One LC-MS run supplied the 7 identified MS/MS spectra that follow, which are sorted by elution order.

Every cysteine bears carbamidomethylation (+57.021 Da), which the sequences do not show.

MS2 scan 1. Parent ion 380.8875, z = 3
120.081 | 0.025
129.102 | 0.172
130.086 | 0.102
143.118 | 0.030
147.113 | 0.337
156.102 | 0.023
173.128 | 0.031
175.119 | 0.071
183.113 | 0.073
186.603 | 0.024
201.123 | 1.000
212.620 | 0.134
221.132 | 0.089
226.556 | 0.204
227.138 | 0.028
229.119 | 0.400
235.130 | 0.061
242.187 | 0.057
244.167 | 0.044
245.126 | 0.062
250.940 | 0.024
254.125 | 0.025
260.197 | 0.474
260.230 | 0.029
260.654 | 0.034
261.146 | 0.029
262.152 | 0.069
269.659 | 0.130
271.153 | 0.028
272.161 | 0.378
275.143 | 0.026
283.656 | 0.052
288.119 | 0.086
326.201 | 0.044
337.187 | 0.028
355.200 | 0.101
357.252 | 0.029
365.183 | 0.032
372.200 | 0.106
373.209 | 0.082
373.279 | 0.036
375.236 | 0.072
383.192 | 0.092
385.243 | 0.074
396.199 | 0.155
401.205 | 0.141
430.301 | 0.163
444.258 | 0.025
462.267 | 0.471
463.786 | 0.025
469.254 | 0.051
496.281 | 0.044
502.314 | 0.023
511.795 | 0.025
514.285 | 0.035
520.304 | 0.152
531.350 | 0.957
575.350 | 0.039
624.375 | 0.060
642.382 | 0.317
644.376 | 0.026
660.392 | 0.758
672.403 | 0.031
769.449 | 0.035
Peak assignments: 175.119: y1 | 186.603: b3^2 | 235.130: b4^2 | 245.126: y2-NH3 | 262.152: y2 | 275.143: b5-NH3^2 | 283.656: b5^2 | 372.200: b3 | 375.236: y3 | 444.258: y4-H2O | 462.267: y4 | 469.254: b4 | 511.795: y9-NH3^2 | 520.304: y9^2 | 575.350: y5 | 672.403: y6 | 769.449: y7
Ranking:
  TNRPPISLSR (99%)
Modifications: none; Formula: C48H85N17O15; Calculated mass: 1139.6411 Da; Precursor error: -0.4 ppm

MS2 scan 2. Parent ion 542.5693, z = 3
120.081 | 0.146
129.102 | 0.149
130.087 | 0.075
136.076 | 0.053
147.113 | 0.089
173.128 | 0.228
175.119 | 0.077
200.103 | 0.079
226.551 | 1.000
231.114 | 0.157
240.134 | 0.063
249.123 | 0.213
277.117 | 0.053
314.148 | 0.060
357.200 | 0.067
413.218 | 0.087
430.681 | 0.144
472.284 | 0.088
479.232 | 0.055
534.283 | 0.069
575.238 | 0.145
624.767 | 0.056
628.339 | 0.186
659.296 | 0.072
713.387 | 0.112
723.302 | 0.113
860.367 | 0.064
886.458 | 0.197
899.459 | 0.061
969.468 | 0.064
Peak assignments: 120.081: F immonium | 129.102: y1-H2O | 130.087: y1-NH3 | 147.113: y1 | 249.123: a2 | 277.117: b2 | 430.681: y7^2 | 575.238: y10^2 | 624.767: y11^2 | 659.296: y6-CH4SO | 723.302: y6 | 860.367: y7
Ranking:
  EFTVSAMHGDM[Oxidation]EQK (90%)
Modifications: oxidation on M11; Formula: C67H104N18O25S2; Calculated mass: 1624.6861 Da; Precursor error: -0.0 ppm

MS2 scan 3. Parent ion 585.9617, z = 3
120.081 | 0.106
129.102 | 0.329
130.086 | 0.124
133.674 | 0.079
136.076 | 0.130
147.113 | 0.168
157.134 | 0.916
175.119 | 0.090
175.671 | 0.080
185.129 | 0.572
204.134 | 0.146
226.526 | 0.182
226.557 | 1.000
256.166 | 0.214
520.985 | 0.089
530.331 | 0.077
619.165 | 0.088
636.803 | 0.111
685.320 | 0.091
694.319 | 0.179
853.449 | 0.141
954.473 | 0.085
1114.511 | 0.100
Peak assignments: 129.102: y1-H2O | 130.086: y1-NH3 | 147.113: y1 | 157.134: a2 | 185.129: b2 | 204.134: y2 | 256.166: b3 | 530.331: y6 | 636.803: y13^2 | 685.320: y14-H2O^2 | 694.319: y14^2 | 853.449: y9 | 1114.511: y11
Ranking:
  AIALDGTCTGEHGVGLGK (99%)
Modifications: only the fixed ones; Formula: C73H122N22O26S; Calculated mass: 1754.8621 Da; Precursor error: +0.6 ppm

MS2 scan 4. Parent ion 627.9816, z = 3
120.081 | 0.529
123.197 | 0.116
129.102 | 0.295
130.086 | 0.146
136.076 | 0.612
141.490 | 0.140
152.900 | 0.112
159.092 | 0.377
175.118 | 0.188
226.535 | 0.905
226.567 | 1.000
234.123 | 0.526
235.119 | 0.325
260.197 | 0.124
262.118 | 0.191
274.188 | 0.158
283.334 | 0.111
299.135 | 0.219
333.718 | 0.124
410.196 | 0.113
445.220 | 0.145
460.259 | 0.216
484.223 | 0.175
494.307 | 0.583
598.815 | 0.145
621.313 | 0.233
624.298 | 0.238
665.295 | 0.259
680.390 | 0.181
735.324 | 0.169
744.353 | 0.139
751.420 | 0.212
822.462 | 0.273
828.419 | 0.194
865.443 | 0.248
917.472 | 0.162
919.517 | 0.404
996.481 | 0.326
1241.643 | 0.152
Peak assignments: 129.102: y1-H2O | 130.086: y1-NH3 | 136.076: Y immonium | 159.092: W immonium | 260.197: y2 | 299.135: PGGS internal | 460.259: y8^2 | 494.307: y4 | 665.295: b6 | 680.390: y5 | 751.420: y6 | 822.462: y7 | 919.517: y8 | 996.481: b11-CH4SO
Ranking:
  YGPSLM[Oxidation]PGGSPAAWPHIK (90%)
Modifications: oxidation on M6; Formula: C87H128N22O23S; Calculated mass: 1880.9243 Da; Precursor error: -0.7 ppm

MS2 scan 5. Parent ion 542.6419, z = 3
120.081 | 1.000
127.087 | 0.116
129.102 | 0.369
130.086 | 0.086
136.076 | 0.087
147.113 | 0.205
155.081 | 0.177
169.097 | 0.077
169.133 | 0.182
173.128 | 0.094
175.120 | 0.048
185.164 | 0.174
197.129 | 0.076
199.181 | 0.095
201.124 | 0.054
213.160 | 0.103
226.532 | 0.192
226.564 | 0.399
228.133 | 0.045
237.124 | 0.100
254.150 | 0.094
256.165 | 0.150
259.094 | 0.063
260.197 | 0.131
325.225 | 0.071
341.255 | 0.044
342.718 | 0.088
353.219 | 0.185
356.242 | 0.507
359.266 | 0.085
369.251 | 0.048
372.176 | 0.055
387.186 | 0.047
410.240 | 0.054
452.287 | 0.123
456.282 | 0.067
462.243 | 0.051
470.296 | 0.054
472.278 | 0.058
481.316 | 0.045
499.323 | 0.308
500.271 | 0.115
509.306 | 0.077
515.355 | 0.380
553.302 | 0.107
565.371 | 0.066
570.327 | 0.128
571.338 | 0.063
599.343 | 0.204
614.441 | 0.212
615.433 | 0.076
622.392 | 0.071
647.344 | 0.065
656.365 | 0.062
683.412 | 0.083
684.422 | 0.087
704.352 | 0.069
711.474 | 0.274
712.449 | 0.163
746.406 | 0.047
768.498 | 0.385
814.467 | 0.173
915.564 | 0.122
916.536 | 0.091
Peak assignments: 129.102: y1-H2O | 130.086: y1-NH3 | 147.113: y1 | 201.124: y2-NH3 | 456.282: b4 | 499.323: y5 | 553.302: b5-NH3 | 570.327: b5 | 683.412: b6 | 814.467: y8
Ranking:
  DKVINIESLDPALAK (90%)
Modifications: none; Formula: C72H124N18O24; Calculated mass: 1624.9036 Da; Precursor error: +0.2 ppm
Likely co-fragmented peptide: IVKEEIFGPVGVVIK (3+, m/z 543.00): 213.160: b2 | 260.197: y2 | 341.255: b3 | 359.266: y3 | 470.296: b4 | 515.355: y5 | 599.343: b5 | 711.474: y7 | 768.498: y8 | 915.564: y9

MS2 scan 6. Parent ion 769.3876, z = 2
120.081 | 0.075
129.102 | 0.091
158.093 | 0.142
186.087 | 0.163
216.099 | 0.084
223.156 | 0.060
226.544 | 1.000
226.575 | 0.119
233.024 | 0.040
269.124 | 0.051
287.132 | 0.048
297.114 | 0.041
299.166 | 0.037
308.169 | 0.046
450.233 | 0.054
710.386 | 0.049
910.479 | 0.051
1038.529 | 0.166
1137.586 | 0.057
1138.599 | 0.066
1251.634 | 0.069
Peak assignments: 120.081: F immonium | 129.102: y1-H2O | 158.093: a2 | 186.087: b2 | 269.124: b3-H2O | 287.132: b3 | 450.233: y4 | 710.386: y6 | 1038.529: y9 | 1137.586: y10 | 1138.599: y10 13C | 1251.634: y11
Ranking:
  NATNVEQAFLTMAK (90%)
Modifications: none; Formula: C66H108N18O22S; Calculated mass: 1536.7606 Da; Precursor error: +0.0 ppm

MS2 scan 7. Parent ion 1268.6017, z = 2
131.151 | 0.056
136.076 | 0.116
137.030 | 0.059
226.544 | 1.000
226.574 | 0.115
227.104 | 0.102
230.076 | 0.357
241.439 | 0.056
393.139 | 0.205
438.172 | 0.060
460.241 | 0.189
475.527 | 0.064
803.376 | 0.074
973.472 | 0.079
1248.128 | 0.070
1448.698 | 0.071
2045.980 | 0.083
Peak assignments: 136.076: Y immonium | 230.076: b2 | 393.139: b3 | 460.241: y4 | 803.376: y7 | 973.472: y9
Ranking:
  DNYVPEVSALDTSATGLEVDPDTK (90%)
Modifications: none; Formula: C108H170N26O44; Calculated mass: 2535.1864 Da; Precursor error: +1.0 ppm; From protein: 40S ribosomal protein S17 (FOMPIDRAFT_1025604, S8FB91)

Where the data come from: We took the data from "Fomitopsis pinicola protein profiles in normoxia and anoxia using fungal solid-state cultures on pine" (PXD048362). Derived from Fomitopsis pinicola. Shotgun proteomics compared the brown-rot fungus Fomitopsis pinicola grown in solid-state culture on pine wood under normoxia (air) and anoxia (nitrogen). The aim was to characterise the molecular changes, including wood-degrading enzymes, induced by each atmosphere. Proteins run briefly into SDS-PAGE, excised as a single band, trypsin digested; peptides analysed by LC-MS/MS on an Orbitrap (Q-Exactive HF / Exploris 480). Peptides were generated by digestion with trypsin. Instrument for these spectra: Orbitrap Exploris 480.